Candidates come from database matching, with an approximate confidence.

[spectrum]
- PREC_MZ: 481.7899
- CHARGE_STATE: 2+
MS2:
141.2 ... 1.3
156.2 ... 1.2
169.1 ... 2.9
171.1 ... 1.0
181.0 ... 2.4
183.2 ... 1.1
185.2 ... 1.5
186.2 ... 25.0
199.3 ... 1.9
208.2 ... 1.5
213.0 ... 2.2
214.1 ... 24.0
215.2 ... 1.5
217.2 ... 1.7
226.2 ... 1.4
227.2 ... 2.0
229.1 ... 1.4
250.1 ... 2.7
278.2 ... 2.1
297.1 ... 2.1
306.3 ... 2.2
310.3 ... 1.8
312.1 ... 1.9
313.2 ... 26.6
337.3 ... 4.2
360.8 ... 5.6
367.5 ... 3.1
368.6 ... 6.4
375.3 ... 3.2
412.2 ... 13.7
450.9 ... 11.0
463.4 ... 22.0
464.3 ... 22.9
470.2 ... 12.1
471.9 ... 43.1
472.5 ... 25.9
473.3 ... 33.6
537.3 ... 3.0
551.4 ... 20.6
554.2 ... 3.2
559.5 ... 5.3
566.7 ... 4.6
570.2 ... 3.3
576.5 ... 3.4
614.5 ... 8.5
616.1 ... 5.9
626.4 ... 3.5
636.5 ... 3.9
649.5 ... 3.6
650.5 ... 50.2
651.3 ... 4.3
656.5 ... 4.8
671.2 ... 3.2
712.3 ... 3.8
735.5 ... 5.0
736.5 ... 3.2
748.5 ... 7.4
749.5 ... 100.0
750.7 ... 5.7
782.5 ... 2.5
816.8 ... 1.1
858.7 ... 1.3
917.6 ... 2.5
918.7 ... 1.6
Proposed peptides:
  NVVVVDGVR(+6.02): 99%
Modifications: a heavy SILAC label on R9
Formula: C35[13C]6H73N13O13
Precursor mass error: +0.0 ppm
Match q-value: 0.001
Measured neutral mass: 961.565 Da
Residues the ladder does not order: N1-V2, V5-D6, G7-V8
Peak assignments: 181.0 y(1), 186.2 a(2), 214.1 b(2), 313.2 b(3), 337.3 y(3), 375.3 y(7)^2, 412.2 b(4), 473.3 precursor-18^2, 551.4 y(5), 626.4 b(6), 650.5 y(6), 651.3 y(6)+i, 749.5 y(7), 750.7 y(7)+i, 782.5 b(8)

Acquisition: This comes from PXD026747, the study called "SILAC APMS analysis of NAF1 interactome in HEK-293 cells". Sample source (organism): Homo sapiens. Affinity purification of GFP-tagged H/ACA RNP proteins (NAF1, NHP2, GAR1) from inducible HEK293 cells with SILAC labelling against control cells without the tagged protein. The aim is to map the interactome and the assembly intermediates of box H/ACA RNPs. Conditions of this sample: strain: Flp-In T-REx 293; material: cells; time: 3 h induction. Proteins were digested with trypsin. Spectrometer: LTQ Orbitrap Elite. Fragment masses are of low resolution, good to about 0.5 m/z.